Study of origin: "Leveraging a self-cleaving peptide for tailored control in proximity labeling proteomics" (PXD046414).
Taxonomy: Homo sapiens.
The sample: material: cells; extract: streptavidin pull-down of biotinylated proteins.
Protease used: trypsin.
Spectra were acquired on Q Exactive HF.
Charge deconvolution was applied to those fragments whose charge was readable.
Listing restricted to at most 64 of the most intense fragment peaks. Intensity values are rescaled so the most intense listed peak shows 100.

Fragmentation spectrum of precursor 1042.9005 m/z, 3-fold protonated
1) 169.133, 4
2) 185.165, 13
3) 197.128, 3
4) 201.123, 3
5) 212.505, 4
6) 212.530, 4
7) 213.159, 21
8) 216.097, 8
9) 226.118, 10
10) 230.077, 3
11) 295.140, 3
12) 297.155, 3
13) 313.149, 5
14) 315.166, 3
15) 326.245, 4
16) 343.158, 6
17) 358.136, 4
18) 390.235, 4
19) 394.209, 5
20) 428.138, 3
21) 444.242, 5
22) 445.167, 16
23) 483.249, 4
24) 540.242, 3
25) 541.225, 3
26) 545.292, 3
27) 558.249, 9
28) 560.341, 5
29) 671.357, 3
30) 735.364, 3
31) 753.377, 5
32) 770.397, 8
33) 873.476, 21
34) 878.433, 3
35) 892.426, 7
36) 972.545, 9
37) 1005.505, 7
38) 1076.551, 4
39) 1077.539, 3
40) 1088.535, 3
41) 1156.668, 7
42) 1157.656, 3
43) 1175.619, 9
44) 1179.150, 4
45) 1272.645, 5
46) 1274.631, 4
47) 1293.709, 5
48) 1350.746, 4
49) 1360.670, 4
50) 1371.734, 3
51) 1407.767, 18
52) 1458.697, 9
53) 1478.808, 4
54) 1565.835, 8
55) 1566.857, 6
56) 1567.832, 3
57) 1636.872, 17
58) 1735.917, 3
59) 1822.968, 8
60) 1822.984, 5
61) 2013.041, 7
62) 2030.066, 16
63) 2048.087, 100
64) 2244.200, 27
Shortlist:
#1 VLISQNDIPVPQSVASAGGHIAVGQQGLGSVK 0.99
Elemental formula: C136H228N40O44
Monoisotopic mass: 3125.6833 Da
Precursor error: -1.2 ppm
Intensity explained: 73%
Backbone bonds with an ion: 17 of 31
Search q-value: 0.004
Protein's organism: Homo sapiens
Cleavage: one end was not made by the enzyme
Order not fixed by the main ion series: V1-L2, S4-D7, P9-V10, P11-Q12, S13-V14, I21-A22, G24-Q26, G27-L28, G29-K32
Fragment assignments:
1) 169.133, 4 [int(PV-28)]
2) 185.165, 13 [a2]
3) 197.128, 3 [int(PV)]
4) 201.123, 3 [int(IS)]
5) 212.505, 4 [unknown]
6) 212.530, 4 [unknown]
7) 213.159, 21 [b2]
8) 216.097, 8 [int(SQ)]
9) 226.118, 10 [int(PQ)]
10) 230.077, 3 [int(ND)]
11) 295.140, 3 [int(PQS-18)]
12) 297.155, 3 [int(QSV-18)]
13) 313.149, 5 [int(PQS)]
14) 315.166, 3 [int(QSV)]
15) 326.245, 4 [b3]
16) 343.158, 6 [int(NDI)]
17) 358.136, 4 [int(QND)]
18) 390.235, 4 [y4]
19) 394.209, 5 [unknown]
20) 428.138, 3 [unknown]
21) 444.242, 5 [unknown]
22) 445.167, 16 [int(SQND)]
23) 483.249, 4 [unknown]
24) 540.242, 3 [unknown]
25) 541.225, 3 [unknown]
26) 545.292, 3 [unknown]
27) 558.249, 9 [unknown]
28) 560.341, 5 [y6]
29) 671.357, 3 [unknown]
30) 735.364, 3 [unknown]
31) 753.377, 5 [b7-17]
32) 770.397, 8 [b7]
33) 873.476, 21 [y9]
34) 878.433, 3 [unknown]
35) 892.426, 7 [unknown]
36) 972.545, 9 [y10]
37) 1005.505, 7 [unknown]
38) 1076.551, 4 [unknown]
39) 1077.539, 3 [unknown]
40) 1088.535, 3 [unknown]
41) 1156.668, 7 [y12]
42) 1157.656, 3 [unknown]
43) 1175.619, 9 [unknown]
44) 1179.150, 4 [y25(2+)]
45) 1272.645, 5 [unknown]
46) 1274.631, 4 [unknown]
47) 1293.709, 5 [y13]
48) 1350.746, 4 [y14]
49) 1360.670, 4 [unknown]
50) 1371.734, 3 [unknown]
51) 1407.767, 18 [y15]
52) 1458.697, 9 [unknown]
53) 1478.808, 4 [y16]
54) 1565.835, 8 [y17]
55) 1566.857, 6 [unknown]
56) 1567.832, 3 [unknown]
57) 1636.872, 17 [y18]
58) 1735.917, 3 [unknown]
59) 1822.968, 8 [unknown]
60) 1822.984, 5 [y20]
61) 2013.041, 7 [unknown]
62) 2030.066, 16 [y22-18]
63) 2048.087, 100 [y22]
64) 2244.200, 27 [y24]